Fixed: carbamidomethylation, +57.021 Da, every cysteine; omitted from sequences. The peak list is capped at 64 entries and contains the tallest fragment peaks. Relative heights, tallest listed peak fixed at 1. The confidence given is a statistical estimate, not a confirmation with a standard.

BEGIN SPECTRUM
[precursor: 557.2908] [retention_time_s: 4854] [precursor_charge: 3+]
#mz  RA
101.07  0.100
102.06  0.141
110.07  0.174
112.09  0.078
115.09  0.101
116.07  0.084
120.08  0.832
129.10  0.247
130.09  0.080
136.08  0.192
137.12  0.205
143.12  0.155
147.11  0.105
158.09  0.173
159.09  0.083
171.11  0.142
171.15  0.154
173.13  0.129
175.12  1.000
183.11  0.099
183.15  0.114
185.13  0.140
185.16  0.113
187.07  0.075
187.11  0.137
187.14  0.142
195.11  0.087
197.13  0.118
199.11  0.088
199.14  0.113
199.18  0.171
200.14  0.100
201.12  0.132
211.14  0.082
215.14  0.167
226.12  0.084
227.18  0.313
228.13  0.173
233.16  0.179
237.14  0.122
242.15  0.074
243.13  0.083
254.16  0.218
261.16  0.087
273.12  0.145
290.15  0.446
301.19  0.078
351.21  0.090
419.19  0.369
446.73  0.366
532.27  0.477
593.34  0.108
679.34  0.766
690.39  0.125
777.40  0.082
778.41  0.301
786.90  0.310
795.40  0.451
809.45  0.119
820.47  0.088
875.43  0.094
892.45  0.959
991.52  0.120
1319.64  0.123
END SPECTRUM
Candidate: PPRPLESDVFIEDR 99%
Modified residues: none
Formula: C74H116N20O24
Cleavages seen: 10 of 13
Protein: Heme-binding protein 2 (HEBP2, Q9Y5Z4)
Position in protein: 119-132
Assigned peaks:
mz,ion
102.06,E immonium
112.09,R-17 immonium
120.08,F immonium
158.09,y_1-17
175.12,y_1
183.15,PL-28 internal
195.11,b_2
211.14,PL internal
215.14,LE-28 internal
233.16,FI-28 internal
243.13,LE internal
254.16,PR internal
261.16,FI internal
273.12,y_2-17
290.15,y_2
351.21,b_3
419.19,y_3
446.73,b_8^2
532.27,y_4
593.34,PRPLE internal
679.34,y_5
690.39,b_6
778.41,y_6
786.90,y_13^2
875.43,b_8-17
892.45,b_8
991.52,b_9
1319.64,y_11

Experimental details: The sample was sourced from Homo sapiens. Conditions of this sample: material: breast tumour tissue (FFPE) spiked with super-SILAC mix. The method of fragmentation was HCD.